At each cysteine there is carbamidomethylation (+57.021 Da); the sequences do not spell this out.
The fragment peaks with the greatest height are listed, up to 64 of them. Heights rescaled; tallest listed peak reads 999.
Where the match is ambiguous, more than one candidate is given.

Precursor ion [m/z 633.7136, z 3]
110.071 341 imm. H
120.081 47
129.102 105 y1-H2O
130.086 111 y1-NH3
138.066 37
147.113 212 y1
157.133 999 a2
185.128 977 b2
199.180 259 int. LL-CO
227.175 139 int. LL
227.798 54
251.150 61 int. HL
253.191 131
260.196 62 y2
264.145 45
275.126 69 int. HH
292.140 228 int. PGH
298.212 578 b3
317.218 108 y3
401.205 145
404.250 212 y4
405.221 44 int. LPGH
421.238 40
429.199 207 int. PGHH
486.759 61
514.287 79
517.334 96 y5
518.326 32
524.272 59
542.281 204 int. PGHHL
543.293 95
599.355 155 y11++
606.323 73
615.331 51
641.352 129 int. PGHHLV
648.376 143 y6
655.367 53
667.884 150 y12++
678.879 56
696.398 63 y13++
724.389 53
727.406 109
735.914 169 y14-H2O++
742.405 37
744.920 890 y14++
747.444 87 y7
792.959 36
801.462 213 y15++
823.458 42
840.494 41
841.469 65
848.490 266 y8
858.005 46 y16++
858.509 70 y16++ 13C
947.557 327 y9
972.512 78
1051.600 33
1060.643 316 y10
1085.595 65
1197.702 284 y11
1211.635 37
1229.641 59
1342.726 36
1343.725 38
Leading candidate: ALLLPGHHLVTVMLSGIK
Est. probability: 0.99
Other candidates: none
Mods: none
Chemical formula: C88H151N23O21S
Calculated mass: 1898.1176 Da
Error: +0.7 ppm
Explained intensity: 82%
Cleavages seen: 16 of 17
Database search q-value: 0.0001
Organism: Mus musculus
Neutral mass: 1898.119 Da
Order not shown by the fragments: A1-L2

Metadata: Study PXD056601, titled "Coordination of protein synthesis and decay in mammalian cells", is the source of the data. Taxonomy: Mus musculus. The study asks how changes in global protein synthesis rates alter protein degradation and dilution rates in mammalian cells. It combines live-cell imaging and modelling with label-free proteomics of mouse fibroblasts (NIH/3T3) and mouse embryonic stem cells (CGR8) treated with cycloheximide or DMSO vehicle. Protease: trypsin. Fragmentation was carried out by HCD, with Orbitrap Exploris 480 as the instrument.